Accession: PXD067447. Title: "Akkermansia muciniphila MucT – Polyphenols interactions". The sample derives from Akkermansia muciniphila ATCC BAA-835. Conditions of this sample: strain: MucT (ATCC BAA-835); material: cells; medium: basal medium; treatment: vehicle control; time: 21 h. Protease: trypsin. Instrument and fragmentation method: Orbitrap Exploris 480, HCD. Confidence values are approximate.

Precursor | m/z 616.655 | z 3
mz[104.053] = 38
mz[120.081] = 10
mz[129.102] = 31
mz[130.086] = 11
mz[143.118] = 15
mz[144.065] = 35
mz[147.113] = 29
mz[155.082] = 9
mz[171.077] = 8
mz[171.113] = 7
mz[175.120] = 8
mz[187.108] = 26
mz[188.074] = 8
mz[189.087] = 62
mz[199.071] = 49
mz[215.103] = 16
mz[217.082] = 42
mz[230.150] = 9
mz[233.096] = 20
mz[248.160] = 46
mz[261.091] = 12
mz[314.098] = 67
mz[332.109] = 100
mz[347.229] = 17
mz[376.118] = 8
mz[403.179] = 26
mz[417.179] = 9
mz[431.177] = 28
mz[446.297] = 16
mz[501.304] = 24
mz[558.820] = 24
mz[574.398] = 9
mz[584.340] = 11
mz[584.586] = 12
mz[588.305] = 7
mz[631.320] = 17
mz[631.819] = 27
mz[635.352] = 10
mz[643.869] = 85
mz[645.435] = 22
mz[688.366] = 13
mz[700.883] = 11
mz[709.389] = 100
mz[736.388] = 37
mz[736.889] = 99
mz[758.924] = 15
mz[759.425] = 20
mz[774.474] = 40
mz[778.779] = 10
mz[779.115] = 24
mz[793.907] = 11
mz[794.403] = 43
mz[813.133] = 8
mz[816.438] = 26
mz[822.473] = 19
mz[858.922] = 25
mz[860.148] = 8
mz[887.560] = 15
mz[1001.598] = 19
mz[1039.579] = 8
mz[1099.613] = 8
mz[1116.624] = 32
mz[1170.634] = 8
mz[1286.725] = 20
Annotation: Imm-M 104.053, y1-H2O 129.102, y1-NH3 130.086, int GL-CO 143.118, y1 147.113, int GL 171.113, int DV-CO 187.108, a2 189.087, b2-H2O 199.071, int DV 215.103, b2 217.082, y2-H2O 230.150, y2 248.160, b3-H2O 314.098, b3 332.109, y3 347.229, a4 403.179, int MGLD 417.179, b4 431.177, y4 446.297, y9^2 501.304, y10^2 558.820, y5 574.398, y12-NH3^2 635.352, y12^2 643.869, y6 645.435, y13-NH3^2 700.883, y13^2 709.389, y14^2 758.924, y14^2+i 759.425, y7 774.474, y15^2 816.438, y8 887.560, y9 1001.598, y10 1116.624, y12 1286.725
Peptide matches:
#1 DTDVMGLDNLEAKVVTK (99%)
Modified residues: none; Calculated mass: 1846.9346 Da; Species: Akkermansia muciniphila; Residues whose order the peaks leave open: D1-T2, G6-L7